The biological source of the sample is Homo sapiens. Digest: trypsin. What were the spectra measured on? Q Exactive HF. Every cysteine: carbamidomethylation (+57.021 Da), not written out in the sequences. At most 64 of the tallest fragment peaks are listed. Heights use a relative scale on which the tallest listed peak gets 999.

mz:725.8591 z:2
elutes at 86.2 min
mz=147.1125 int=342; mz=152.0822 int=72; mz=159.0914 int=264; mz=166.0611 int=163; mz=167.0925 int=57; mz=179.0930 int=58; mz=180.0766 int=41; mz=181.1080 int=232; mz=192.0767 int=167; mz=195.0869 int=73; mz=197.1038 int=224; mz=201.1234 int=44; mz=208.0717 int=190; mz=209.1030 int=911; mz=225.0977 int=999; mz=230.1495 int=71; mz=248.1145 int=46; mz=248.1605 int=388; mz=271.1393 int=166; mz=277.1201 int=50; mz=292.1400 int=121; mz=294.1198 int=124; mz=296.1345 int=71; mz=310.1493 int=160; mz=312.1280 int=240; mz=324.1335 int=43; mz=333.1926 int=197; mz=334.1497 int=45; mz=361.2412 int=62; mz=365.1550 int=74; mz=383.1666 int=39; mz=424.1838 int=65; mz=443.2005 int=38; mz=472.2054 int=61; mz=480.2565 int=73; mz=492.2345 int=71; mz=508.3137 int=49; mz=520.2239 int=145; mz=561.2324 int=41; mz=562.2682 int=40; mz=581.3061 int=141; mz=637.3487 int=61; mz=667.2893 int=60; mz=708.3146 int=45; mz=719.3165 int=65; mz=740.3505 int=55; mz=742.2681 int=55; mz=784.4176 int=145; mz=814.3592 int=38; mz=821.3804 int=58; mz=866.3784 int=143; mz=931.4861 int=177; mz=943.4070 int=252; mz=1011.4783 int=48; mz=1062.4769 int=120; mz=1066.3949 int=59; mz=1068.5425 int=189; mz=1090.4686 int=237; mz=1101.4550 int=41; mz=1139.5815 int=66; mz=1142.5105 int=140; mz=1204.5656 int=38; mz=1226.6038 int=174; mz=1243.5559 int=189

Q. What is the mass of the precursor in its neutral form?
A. Subtract 1.00728 from the m/z and multiply the result by 2: 1449.704 Da.

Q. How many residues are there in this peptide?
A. The peptide is 12 residues long.

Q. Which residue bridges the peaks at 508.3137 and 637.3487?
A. The residue mass of glutamate (E) is 129.0426, which matches the gap of 129.0350.

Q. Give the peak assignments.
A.
y1	147.1125
AH-CO internal	181.1080
a2	197.1038
AH internal	209.1030
b2	225.0977
y2-H2O	230.1495
y2	248.1605
b3-H2O	294.1198
HSA internal	296.1345
b3	312.1280
b6^2	334.1497
y3	361.2412
b4-H2O	365.1550
b4	383.1666
FFE internal	424.1838
SAHF internal	443.2005
b8^2	472.2054
y4	508.3137
b5	520.2239
y5	637.3487
b6	667.2893
y6	784.4176
b7	814.3592
y7	931.4861
b8	943.4070
a9	1062.4769
y8	1068.5425
b9	1090.4686
y9	1139.5815
y10	1226.6038

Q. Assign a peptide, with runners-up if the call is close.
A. SHSAHFFEFLTK
Reliability: very high

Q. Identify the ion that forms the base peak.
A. mz=225.0977; ion=b2; description=the first 2 residues (SH), charge 1+

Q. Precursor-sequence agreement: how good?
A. Calculated m/z 725.8593 implies an error of -0.3 ppm.